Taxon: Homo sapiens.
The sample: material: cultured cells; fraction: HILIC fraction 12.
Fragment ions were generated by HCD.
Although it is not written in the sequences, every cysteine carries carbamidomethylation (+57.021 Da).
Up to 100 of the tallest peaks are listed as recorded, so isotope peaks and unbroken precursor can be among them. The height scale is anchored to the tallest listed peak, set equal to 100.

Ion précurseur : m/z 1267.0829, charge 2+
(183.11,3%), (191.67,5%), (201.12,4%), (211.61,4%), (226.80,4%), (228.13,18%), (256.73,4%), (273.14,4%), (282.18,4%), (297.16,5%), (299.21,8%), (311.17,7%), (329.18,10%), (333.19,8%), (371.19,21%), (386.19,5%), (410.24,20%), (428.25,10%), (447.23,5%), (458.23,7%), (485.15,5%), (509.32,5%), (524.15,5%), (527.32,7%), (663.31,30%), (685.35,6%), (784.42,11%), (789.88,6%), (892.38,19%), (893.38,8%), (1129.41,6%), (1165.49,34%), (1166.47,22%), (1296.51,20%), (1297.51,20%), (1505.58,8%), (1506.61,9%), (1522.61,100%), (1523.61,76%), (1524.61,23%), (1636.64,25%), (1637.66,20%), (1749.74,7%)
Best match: VAGVSLQELNPEMGTDNDSENWK 99%
Molecular formula: C106H165N29O41S
Precursor mass error: +2.9 ppm
Bonds covered: 11 of 22
Protein's organism: Homo sapiens
Neutral mass: 2532.151 Da
Residues the ladder does not order: V1-G3, V4-L6, Q7-E8, P11-E12, G14-D16, N17-D18, S19-E20, W22-K23
Peak identities: 333.19 is y2+; 447.23 is y3+; 663.31 is y5+; 892.38 is y7+; 1165.49 is y10+; 1296.51 is y11+; 1522.61 is y13+; 1636.64 is y14+; 1749.74 is y15+; 228.13 is b3+; 527.32 is b6+; 784.42 is b8+; 1505.58 is y13-NH3+; 509.32 is b6-H2O+; 183.11 is internal SL-H2O; 201.12 is internal SL; 311.17 is internal SLQ-H2O; 329.18 is internal SLQ; 371.19 is internal LQE; 428.25 is internal VSLQ; 458.23 is internal SLQE; 893.38 is y7+ iso1; 1297.51 is y11+ iso1; 1523.61 is y13+ iso1; 1524.61 is y13+ iso2